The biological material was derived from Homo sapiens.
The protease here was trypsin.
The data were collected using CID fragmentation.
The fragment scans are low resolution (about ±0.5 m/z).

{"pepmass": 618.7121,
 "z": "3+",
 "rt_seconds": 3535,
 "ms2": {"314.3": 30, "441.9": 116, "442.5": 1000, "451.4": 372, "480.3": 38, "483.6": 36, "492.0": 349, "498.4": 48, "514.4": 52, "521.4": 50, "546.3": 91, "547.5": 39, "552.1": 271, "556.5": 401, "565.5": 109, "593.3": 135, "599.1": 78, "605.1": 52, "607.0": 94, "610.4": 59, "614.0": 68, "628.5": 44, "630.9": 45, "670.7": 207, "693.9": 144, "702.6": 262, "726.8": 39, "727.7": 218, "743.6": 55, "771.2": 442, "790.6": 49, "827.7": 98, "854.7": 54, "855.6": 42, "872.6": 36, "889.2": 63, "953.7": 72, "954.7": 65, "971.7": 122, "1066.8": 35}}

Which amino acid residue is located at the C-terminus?
K = lysine.

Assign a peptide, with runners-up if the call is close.
SLLSNLDEVK[+304.2071]K[+304.2071]
Posterior probability: 99%
Other contenders: none

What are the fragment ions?
b3	314.3
y2²⁺	442.5
y1	451.4
y3²⁺	492.0
b5-NH3	498.4
y9-H2O³⁺	546.3
y9³⁺	552.1
y4²⁺	556.5
y5-H2O²⁺	605.1
y5²⁺	614.0
b6	628.5
y6²⁺	670.7
b10²⁺	702.6
y7²⁺	727.7
b7	743.6
y8²⁺	771.2
y9²⁺	827.7
b8	872.6
b9-H2O	953.7
b9	971.7

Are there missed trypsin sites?
Missed after K10; count 1.

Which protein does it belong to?
Programmed cell death 6-interacting protein (PDCD6IP, Q8WUM4), residues 554 to 564.